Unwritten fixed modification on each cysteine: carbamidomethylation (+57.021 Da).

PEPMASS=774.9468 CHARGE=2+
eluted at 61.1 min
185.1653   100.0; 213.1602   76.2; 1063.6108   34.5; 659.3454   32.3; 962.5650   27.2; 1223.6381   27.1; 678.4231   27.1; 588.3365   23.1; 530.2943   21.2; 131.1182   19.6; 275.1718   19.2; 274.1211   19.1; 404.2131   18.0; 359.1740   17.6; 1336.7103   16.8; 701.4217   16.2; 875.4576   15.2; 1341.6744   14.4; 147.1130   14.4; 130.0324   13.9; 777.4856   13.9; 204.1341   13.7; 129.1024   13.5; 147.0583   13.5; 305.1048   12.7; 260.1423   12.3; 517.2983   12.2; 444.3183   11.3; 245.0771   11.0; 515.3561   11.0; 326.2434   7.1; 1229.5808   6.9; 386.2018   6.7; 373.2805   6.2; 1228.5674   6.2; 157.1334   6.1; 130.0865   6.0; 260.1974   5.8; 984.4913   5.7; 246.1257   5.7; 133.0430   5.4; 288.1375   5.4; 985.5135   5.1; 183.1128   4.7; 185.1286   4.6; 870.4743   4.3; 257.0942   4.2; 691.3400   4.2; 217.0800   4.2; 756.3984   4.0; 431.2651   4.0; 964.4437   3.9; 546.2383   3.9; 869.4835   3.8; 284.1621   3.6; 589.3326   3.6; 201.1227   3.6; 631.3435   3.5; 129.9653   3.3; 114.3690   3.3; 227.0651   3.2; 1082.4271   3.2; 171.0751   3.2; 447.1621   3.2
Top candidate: VILCTGQVYAALLK (almost certain, 99%)
Modified residues: only the fixed ones
Precursor error: +2.9 ppm
Intensity explained: 54%
Identified fragments:
- 147.1130: y1
- 260.1974: y2
- 373.2805: y3
- 444.3183: y4
- 515.3561: y5
- 678.4231: y6
- 777.4856: y7
- 962.5650: y9
- 1063.6108: y10
- 1223.6381: y11
- 1336.7103: y12
- 213.1602: b2
- 326.2434: b3
- 129.1024: y1-H2O
- 130.0865: y1-NH3
- 185.1653: a2
- 157.1334: int(AL-CO)
- 185.1286: int(AL)
- 246.1257: int(LC-CO)
- 274.1211: int(LC)
- 386.2018: int(TGQV)
- 447.1621: int(CTGQ)
- 133.0430: Imm-C(cam)

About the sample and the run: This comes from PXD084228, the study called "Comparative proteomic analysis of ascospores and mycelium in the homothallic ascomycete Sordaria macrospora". Species of origin: Sordaria macrospora. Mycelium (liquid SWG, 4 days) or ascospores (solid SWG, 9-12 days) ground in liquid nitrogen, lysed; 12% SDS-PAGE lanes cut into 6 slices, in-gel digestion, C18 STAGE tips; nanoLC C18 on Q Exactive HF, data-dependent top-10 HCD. Recorded for this sample: genotype: wild type; medium: SWG medium. enzyme=trypsin. For these measurements the instrument was Q Exactive HF and fragmentation was done by HCD.